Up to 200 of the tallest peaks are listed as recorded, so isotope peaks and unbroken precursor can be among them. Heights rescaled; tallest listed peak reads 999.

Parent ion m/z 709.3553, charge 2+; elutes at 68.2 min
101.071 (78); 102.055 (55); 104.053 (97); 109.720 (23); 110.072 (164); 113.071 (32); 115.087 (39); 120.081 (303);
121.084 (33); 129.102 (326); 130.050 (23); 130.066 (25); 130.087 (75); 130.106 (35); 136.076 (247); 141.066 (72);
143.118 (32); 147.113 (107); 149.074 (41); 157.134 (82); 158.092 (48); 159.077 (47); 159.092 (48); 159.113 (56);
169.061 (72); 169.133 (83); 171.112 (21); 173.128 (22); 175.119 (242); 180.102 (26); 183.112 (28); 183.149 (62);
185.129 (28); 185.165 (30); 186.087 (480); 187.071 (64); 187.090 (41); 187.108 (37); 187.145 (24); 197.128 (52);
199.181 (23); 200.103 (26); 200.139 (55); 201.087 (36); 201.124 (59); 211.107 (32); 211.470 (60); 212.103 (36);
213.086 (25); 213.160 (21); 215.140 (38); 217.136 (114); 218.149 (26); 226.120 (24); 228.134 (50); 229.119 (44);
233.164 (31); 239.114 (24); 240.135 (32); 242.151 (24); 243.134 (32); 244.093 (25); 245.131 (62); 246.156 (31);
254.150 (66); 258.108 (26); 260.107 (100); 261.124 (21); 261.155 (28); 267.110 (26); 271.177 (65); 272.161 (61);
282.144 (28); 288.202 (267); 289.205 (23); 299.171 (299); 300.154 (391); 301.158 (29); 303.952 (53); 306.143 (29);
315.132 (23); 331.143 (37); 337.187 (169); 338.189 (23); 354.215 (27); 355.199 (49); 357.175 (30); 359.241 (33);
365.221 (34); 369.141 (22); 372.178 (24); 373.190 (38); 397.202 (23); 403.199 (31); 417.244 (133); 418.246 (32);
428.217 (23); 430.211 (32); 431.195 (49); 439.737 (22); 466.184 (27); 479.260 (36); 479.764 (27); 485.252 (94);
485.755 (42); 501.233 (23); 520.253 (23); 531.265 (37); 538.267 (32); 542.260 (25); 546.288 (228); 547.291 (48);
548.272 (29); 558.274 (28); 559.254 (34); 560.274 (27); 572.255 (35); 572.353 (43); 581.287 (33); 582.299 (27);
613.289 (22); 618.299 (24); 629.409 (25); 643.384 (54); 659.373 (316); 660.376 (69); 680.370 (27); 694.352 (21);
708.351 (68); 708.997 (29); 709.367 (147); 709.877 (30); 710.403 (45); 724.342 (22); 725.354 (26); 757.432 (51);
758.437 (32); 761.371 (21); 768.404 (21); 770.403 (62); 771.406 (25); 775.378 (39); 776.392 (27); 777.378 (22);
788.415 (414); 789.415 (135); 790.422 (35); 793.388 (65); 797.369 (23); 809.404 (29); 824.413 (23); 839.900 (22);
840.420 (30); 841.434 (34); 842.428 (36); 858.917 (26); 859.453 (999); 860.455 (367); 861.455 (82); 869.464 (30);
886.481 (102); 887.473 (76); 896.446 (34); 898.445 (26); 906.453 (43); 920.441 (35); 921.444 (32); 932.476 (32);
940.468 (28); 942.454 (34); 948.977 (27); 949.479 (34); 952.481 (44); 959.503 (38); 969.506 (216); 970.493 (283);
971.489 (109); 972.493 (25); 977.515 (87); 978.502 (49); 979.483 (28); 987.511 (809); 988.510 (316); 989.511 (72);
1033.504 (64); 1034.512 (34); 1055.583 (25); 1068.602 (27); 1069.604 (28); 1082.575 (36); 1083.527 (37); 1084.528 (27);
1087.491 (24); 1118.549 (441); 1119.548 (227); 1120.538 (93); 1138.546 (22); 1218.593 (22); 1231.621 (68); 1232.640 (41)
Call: AN[+0.9840]LMQAEIEELR
Probability: 0.70
Alternatives: ANLMQAEIEELR via the M+1 peak 0.05
A deamidated peptide is hard to tell from a heavier isotope of the unmodified one.
Peaks accounted for (first sequence): 859.453 = y7; 987.511 = y8; 1118.549 = y9; 788.415 = y6; 300.154 = b3; 860.455 = y7 iso1; 988.510 = y8 iso1; 659.373 = y5; 970.493 = y8-NH3; 288.202 = y2; 175.119 = y1; 546.288 = y4; 1119.548 = y9 iso1; 969.506 = y8-H2O; 789.415 = y6 iso1; 417.244 = y3; 217.136 = int LM-CO; 971.489 = y8-NH3 iso1; 260.107 = int MQ; 104.053 = immonium M; 485.252 = y8-H2O(2+); 861.455 = y7 iso2; 101.071 = immonium Q; 169.061 = b2-H2O; 989.511 = y8 iso2; 660.376 = y5 iso1; 271.177 = y2-NH3; 187.071 = b2; 770.403 = y6-H2O; 245.131 = int LM; 272.161 = a3; 201.124 = int N[+0.9840]L-CO; 102.055 = immonium E; 431.195 = b4; 547.291 = y4 iso1; 158.092 = y1-NH3; 159.077 = a2; 229.119 = int N[+0.9840]L; 485.755 = y8-H2O(2+) iso1; 215.140 = int EI-CO; 373.190 = int LMQ; 331.143 = int MQA; 201.087 = int AE; 842.428 = y7-NH3; 790.422 = y6 iso2; 841.434 = y7-H2O; 559.254 = b5; 243.134 = int EI; 418.246 = y3 iso1; 403.199 = a4; 301.158 = b3 iso1; 282.144 = b3-H2O; 200.103 = int QA; 771.406 = y6-H2O iso1; 972.493 = y8-NH3 iso2; 372.178 = int EIE; 289.205 = y2 iso1

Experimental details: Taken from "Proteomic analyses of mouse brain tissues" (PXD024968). This one is from Mus musculus. Enzyme: trypsin. These are HCD spectra acquired on Q Exactive HF.